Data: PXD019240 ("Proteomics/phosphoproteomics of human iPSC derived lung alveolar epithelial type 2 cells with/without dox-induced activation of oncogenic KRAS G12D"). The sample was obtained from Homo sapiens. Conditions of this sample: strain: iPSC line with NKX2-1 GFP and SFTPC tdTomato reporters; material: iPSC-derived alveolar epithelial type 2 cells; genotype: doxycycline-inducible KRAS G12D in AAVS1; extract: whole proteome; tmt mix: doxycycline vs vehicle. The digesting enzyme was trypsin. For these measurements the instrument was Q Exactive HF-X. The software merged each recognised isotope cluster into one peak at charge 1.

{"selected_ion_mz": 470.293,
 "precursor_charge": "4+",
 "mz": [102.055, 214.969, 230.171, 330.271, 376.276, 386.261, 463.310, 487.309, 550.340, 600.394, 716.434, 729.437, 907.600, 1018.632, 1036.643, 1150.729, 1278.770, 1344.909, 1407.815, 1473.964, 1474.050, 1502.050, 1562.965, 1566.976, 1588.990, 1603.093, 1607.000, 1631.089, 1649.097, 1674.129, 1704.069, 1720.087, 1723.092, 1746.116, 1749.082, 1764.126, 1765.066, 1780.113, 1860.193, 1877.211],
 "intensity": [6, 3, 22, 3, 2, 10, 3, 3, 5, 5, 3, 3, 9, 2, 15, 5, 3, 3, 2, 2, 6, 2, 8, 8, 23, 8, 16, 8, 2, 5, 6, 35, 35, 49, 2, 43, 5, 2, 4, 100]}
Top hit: LK[TMT6plex]EEIEK[TMT6plex]SSK[TMT6plex] - 0.90
Calculated mass: 1877.1442 Da | Share of listed intensity explained: 17% | Backbone bonds with an ion: 9 of 9 | Source protein: DNA repair protein RAD50 (RAD50, Q92878) | Residues: 645-654 | Observed mass: 1877.143 Da
Ion assignments:
immonium E: 102.055
cleaved tag: 230.171
y1: 376.276
y2: 463.310
y3: 550.340
b3: 600.394
b4: 729.437
y4: 907.600
y5-18: 1018.632
y5: 1036.643
y7: 1278.770
y8: 1407.815
y9: 1765.066